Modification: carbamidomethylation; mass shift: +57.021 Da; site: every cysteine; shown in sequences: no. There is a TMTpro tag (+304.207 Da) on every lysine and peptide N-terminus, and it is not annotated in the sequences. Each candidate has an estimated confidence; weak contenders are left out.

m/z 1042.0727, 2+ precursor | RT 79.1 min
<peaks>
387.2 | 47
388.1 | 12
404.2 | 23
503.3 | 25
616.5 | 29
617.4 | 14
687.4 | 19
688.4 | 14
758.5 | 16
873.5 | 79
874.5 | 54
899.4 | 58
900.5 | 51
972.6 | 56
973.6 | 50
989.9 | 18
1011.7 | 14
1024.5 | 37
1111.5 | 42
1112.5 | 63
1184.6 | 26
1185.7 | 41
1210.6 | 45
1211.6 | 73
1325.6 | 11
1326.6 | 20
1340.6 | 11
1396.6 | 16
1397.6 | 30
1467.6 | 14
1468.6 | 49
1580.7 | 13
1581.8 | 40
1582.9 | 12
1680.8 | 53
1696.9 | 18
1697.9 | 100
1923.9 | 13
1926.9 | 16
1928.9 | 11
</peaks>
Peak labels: 387.2 y3 +PDR | 899.4 y9 | 1111.5 y11 +PD | 1210.6 y12 +V | 1325.6 y13 +D | 1396.6 y14 +A | 1467.6 y15 +A | 1580.7 y16 +L | 404.2 b1 +V | 503.3 b2 +V | 616.5 b3 +L | 687.4 b4 +A | 758.5 b5 +A | 873.5 b6 +D | 972.6 b7 +V | 1184.6 b9 +PD | 1340.6 b11 +GV | 1581.8 b14 +AVA | 1696.9 b15 +D | 388.1 y3 isotope | 617.4 b3 isotope | 874.5 b6 isotope | 1582.9 b14 isotope
Candidate peptides:
1. VVLAADVPDGVAVADPDR	99%
PTMs: only the fixed ones; Formula: C85[13C]7H152N22[15N]2O30; Monoisotopic mass: 2082.1282 Da; Intensity explained: 51%; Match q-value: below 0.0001; Species: Streptomyces formicae; Measured neutral mass: 2082.131 Da

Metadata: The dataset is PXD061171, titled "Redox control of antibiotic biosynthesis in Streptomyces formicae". organism=Streptomyces formicae. Experimental condition: material: whole-cell biomass; medium: SFM agar; time: 5 days growth. The proteins underwent trypsin digestion. Acquisition: CID on Orbitrap Eclipse. Fragment tolerance: 0.5 m/z.